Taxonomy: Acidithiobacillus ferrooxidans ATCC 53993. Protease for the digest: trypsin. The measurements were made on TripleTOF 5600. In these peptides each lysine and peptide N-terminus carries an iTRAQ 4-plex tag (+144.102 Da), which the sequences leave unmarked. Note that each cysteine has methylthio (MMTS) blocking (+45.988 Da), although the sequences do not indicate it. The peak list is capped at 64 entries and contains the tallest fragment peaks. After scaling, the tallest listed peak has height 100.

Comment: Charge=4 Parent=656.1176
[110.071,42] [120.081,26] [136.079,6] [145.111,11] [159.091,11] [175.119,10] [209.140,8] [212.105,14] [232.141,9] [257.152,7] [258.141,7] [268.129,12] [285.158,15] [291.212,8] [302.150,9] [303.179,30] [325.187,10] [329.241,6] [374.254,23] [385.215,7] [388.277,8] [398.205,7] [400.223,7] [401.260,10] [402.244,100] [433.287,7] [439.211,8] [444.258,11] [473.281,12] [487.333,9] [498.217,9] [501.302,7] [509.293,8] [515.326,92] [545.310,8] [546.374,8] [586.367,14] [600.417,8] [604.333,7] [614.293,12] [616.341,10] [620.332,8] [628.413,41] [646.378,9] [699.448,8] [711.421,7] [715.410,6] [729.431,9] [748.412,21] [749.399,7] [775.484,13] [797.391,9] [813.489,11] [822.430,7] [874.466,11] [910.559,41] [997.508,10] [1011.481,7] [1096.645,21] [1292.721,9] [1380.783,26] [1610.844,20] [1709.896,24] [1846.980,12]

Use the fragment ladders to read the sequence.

Precursor neutral mass is 2620.441 Da (m/z 656.1176, charge state 4+).

We read the y series from the C-terminus, starting from water plus a proton (19.018):
y1 175.119: +156.101 = R
y? 473.281: +298.162 = an unassigned stretch
y? 586.367: +113.086 = L/I
y? 699.448: +113.081 = L/I
y? 813.489: +114.041 = N
y? 910.559: +97.070 = P
y? 1096.645: +186.086 = W
y? 1610.844: +514.199 = an unassigned stretch
y? 1709.896: +99.052 = V
What is left from the last y ion to MH+: 911.55 = an unassigned stretch

Starting from a proton (1.007), the b series reads from the N-terminus:
b1 232.141: +231.134 = S with the terminal +144.10
b2 303.179: +71.038 = A
b3 402.244: +99.065 = V
b4 515.326: +113.082 = L/I
b5 628.413: +113.087 = L/I
b6 775.484: +147.071 = F

Given the precursor mass, the b ion at 775.484 and the y ion at 1709.896 break bonds that are 137.08 apart: H

That gives SAVLLFHV(514.199 Da)WPNLL(298.162 Da)R; these steps do not settle the rest. Read L as L or I.

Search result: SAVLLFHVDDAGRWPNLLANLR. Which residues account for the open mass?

DDAGR weighs 514.214, for the gap of 514.199.
ANL weighs 298.164, for the gap of 298.162.
Its calculated mass is 2620.436 Da, and the precursor gives 2620.441.

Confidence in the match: 0.99
Ions assigned: y1 +R at 175.119 | y4 +ANL at 473.281 | y5 +L at 586.367 | y6 +L at 699.448 | y7 +N at 813.489 | y8 +P at 910.559 | y9 +W at 1096.645 | y12 +AGR at 1380.783 | y13 2+ +D at 748.412 | y14 +D at 1610.844 | y15 +V at 1709.896 | y16 +H at 1846.980 | y17 2+ +F at 997.508 | b1 +S at 232.141 | b2 +A at 303.179 | b3 +V at 402.244 | b4 +L at 515.326 | b5 +L at 628.413 | b6 +F at 775.484 | y3-NH3 at 385.215 | y11-NH3 at 1292.721 | a3 at 374.254 | a4 at 487.333 | a5 at 600.417 | PNL internal at 325.187 | imm. H at 110.071 | imm. F at 120.081 | imm. W at 159.091